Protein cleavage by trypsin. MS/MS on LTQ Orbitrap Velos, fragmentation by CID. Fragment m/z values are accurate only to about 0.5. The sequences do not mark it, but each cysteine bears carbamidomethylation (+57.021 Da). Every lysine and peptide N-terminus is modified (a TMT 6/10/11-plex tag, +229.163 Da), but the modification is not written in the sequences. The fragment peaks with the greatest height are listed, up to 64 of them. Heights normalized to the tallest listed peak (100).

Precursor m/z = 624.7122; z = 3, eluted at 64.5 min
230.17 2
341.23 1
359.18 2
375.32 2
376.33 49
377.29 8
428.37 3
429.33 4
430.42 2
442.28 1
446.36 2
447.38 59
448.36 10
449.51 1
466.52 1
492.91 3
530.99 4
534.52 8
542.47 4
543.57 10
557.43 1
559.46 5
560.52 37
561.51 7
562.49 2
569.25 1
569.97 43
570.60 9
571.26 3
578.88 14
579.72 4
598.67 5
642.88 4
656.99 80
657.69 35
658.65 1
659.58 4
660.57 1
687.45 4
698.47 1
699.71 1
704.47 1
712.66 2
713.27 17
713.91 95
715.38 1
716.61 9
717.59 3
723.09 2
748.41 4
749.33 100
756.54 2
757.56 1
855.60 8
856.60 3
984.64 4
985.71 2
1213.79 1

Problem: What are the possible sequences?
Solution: QLVDAVETAGVLAK
Confidence in the match: 99%
Alternatives: none close

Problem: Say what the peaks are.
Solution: 376.33 y1; 377.29 y1 iso1; 429.33 y2-H2O; 430.42 y2-H2O iso1; 447.38 y2; 448.36 y2 iso1; 492.91 b7^2; 534.52 b8-H2O^2; 543.57 b8^2; 560.52 y3; 561.51 y3 iso1; 569.97 b9-H2O^2; 578.88 b9^2; 656.99 b11^2; 659.58 y4; 660.57 y4 iso1; 713.91 b12^2; 716.61 y5; 717.59 y5 iso1; 749.33 b13^2; 756.54 b5; 855.60 b6; 856.60 b6 iso1; 984.64 b7; 985.71 b7 iso1; 1213.79 b10

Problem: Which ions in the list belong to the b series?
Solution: b5, b6, b7, b8, b9, b10, b11, b12 and b13.

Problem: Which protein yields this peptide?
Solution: ABC1 atypical kinase-like domain-containing protein (PCAL00307_LOCUS1469, A0A7S3ZKD4), residues 502 to 515 (shared; other genes: 1).

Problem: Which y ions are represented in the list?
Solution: y1, y2, y3, y4 and y5.

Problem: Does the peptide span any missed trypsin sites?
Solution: Count: 0.